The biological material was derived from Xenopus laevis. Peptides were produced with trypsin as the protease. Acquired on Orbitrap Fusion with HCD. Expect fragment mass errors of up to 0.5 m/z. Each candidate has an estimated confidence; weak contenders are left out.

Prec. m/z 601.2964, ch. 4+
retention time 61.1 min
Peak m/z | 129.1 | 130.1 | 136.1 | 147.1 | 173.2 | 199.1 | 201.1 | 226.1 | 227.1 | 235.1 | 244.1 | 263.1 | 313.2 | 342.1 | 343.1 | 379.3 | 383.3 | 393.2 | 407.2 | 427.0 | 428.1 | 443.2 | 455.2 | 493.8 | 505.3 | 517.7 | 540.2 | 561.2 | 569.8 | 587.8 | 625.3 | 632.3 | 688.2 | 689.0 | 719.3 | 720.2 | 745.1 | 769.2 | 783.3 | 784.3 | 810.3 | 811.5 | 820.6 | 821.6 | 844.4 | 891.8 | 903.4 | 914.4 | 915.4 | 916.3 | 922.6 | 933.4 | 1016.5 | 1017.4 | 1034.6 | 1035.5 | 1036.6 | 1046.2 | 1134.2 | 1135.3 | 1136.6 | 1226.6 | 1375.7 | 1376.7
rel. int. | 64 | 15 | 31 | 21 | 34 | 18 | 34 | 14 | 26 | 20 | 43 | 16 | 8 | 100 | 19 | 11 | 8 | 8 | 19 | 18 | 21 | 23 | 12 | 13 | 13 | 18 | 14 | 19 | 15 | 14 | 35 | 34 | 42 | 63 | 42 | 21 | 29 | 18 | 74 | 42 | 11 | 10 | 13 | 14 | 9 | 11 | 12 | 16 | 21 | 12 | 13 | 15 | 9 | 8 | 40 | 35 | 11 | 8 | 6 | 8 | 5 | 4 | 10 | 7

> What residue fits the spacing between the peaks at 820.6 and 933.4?
Between the peaks lies a gap of 112.8, matching leucine or isoleucine (L/I), for which the residue mass is 113.1.

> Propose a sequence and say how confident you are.
LKGKYDDITPEDIMSAAM[Oxidation]YPK
Assignment confidence: 99%

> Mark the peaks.
129.1 = y1-H2O, 136.1 = imm Y, 147.1 = y1, 226.1 = y2-H2O, 227.1 = y2-NH3, 244.1 = y2, 313.2 = y5(2+), 407.2 = y3, 517.7 = b9(2+), 569.8 = b15(3+), 625.3 = y5, 688.2 = b12(2+), 745.1 = b13(2+), 783.3 = y7, 784.3 = y7 13C, 810.3 = b14(2+), 820.6 = b7, 914.4 = y8, 915.4 = b8-H2O, 916.3 = b8-H2O 13C, 933.4 = b8, 1016.5 = b9-H2O, 1034.6 = b9, 1375.7 = b12, 1376.7 = b12 13C

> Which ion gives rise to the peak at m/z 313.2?
What appears at m/z 313.2 is y5(2+), namely the last 5 residues (AMYPK), charge 2+.